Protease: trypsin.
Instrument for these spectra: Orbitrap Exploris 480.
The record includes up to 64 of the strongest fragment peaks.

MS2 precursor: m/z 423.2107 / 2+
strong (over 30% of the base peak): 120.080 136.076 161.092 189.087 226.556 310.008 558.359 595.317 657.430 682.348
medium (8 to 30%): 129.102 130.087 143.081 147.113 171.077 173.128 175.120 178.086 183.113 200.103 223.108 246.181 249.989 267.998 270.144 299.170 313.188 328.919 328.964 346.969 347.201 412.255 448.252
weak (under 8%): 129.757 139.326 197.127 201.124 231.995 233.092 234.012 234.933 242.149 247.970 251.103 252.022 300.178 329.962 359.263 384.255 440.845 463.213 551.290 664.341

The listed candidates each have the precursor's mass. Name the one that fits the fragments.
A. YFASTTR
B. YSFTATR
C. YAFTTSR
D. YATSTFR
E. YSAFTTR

Answer: B

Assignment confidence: 0.98
What each peak is:
immonium Y 136.076
y6 682.348
immonium F 120.080
y5 595.317
a2 223.108
y4 448.252
y1 175.120
y3 347.201
y6-18 664.341
b2 251.103
b2-18 233.092